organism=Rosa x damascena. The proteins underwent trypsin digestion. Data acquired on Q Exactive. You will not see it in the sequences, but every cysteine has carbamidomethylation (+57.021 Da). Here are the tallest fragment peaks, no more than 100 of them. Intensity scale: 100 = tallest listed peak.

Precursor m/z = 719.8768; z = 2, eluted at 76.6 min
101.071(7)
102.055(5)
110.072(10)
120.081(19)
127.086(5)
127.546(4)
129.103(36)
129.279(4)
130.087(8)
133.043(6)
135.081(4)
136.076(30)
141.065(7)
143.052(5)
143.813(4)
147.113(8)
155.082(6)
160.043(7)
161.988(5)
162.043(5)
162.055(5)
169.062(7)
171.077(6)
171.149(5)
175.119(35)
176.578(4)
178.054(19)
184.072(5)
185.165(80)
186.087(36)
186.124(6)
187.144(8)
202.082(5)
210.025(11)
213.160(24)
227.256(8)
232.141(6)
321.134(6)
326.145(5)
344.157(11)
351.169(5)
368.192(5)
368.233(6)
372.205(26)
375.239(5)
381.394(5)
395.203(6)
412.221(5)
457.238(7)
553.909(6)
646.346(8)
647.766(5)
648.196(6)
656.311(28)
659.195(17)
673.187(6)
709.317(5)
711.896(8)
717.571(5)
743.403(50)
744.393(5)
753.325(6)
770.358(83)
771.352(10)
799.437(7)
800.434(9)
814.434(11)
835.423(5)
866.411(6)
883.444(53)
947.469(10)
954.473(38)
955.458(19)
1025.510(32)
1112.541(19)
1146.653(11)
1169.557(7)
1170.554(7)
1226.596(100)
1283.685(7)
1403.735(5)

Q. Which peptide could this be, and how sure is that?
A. VLGGSAAINGGFYGR
P(correct): 0.99
Not ruled out: none in contention

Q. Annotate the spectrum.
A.
175.119 → y1 +R
232.141 → y2 +G
395.203 → y3 +Y
656.311 → y6 +GGF
770.358 → y7 +N
883.444 → y8 +I
954.473 → y9 +A
1025.510 → y10 +A
1112.541 → y11 +S
1169.557 → y12 +G
1226.596 → y13 +G
213.160 → b2 +VL
753.325 → y7-NH3
866.411 → y8-NH3
185.165 → a2
184.072 → int. GGS-H2O
202.082 → int. GGS
120.081 → F immonium
136.076 → Y immonium
1170.554 → y12 iso1

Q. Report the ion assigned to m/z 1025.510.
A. m/z 1025.510 is identified as y10, representing the last 10 residues (AAINGGFYGR), charge 1+.

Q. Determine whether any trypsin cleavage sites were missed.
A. Missed sites: 0.

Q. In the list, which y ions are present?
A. y1, y2, y3, y6, y7, y8, y9, y10, y11, y12 and y13.

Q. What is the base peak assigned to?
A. The signal at m/z 1226.596 corresponds to y13, namely the last 13 residues (GGSAAINGGFYGR), charge 1+.